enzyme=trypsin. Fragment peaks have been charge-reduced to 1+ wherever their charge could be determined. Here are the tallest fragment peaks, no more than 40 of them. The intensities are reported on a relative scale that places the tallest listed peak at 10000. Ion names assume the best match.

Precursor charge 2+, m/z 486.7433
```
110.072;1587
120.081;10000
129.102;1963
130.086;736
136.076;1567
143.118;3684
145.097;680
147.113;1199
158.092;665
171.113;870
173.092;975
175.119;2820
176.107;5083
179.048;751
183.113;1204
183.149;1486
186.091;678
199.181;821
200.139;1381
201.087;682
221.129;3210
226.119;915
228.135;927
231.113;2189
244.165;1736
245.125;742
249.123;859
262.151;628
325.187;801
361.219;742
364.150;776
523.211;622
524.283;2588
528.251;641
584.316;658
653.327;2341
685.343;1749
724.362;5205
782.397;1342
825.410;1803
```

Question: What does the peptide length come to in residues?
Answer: It has 8 residues.

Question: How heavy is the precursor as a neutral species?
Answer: 971.472 Da; that is (m/z − 1.00728) times 2.

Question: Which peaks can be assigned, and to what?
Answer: immonium F (120.08) | y6 (724.36) | a2 (221.13) | y1 (175.12) | y4 (524.28) | y5 (653.33) | b2-H2O (231.11) | y7 (825.41) | immonium Y (136.08) | internal TA (173.09) | b2 (249.12) | internal AEY (364.15) | y2-NH3 (245.13) | y3 (361.22) | internal AE (201.09) | internal TA-CO (145.10) | y1-NH3 (158.09) | y2 (262.15)

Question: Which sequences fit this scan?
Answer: FTAEYVSR
Assignment confidence: high, 99%

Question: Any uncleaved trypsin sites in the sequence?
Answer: No missed cleavages.

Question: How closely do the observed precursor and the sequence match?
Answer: That is an error of +0.8 ppm, since the calculated m/z is 486.7429.

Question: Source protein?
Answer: non-specific serine/threonine protein kinase (LOC118272859, A0A9R0EV62, Spodoptera frugiperda), residues 2910 to 2917 (other genes whose proteins hold it: 1).

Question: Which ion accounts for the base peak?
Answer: The ion observed at m/z 120.081 is immonium F. It represents the immonium ion of phenylalanine.